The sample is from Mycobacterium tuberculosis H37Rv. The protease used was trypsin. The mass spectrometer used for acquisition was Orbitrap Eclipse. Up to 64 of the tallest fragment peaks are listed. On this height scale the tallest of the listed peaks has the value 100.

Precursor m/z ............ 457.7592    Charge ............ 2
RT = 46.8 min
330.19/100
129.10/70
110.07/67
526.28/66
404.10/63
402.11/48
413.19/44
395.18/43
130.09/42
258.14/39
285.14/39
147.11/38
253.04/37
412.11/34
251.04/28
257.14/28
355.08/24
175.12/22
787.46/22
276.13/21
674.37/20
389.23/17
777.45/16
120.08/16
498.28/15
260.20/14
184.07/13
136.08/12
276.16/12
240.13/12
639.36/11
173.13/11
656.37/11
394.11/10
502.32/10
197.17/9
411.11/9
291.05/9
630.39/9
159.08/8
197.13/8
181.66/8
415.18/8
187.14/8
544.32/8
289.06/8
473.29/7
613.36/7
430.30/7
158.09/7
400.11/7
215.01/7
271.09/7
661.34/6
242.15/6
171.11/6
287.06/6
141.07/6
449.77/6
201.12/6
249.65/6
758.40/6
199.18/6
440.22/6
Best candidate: HFQIIEK
Reliability: firm, 99%
Could also be: n/a
Theoretical neutral mass: 913.5022 Da
Precursor error: +1.9 ppm
Matched intensity: 46%
Bonds covered: 6 of 6
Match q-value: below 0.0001
Protein: Acetyl-coenzyme A synthetase (acsA, P9WQD1)
Protein positions: 342-348
Taxon: Mycobacterium tuberculosis
Annotated peaks:
- 129.10: y1-H2O+
- 110.07: imm H
- 526.28: b4+
- 413.19: b3+
- 395.18: b3-H2O+
- 130.09: y1-NH3+
- 258.14: y2-H2O+
- 285.14: b2+
- 147.11: y1+
- 257.14: a2+
- 389.23: y6++
- 777.45: y6+
- 120.08: imm F
- 498.28: a4+
- 276.16: y2+
- 639.36: b5+
- 502.32: y4+
- 630.39: y5+
- 613.36: y5-NH3+